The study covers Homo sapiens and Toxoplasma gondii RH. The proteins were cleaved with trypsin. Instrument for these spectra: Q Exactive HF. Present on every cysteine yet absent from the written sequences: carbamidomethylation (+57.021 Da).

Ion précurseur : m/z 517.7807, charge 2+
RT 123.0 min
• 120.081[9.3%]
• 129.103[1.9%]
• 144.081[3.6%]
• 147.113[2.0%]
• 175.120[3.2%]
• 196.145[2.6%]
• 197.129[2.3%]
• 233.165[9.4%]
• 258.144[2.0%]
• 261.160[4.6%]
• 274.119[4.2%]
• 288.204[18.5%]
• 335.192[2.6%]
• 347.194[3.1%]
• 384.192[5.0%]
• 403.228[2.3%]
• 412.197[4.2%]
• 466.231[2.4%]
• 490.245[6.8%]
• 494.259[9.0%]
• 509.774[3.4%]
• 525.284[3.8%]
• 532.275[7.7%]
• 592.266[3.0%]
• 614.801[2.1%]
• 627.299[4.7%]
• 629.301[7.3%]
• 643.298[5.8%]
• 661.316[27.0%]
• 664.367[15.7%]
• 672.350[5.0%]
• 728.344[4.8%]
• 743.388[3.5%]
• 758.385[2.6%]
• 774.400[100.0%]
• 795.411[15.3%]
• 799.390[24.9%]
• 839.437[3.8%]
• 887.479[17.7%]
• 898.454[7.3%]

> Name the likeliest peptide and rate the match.
FLLEEDLR, confident, 99%

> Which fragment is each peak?
175.120 y(1); 288.204 y(2); 403.228 y(3); 532.275 y(4); 661.316 y(5); 774.400 y(6); 887.479 y(7); 261.160 b(2); 233.165 a(2); 120.081 Imm-F
Likely interfering peptide: QLMGIFAEK (2+), giving 147.113 y(1); 347.194 y(3); 494.259 y(4); 664.367 y(6); 795.411 y(7)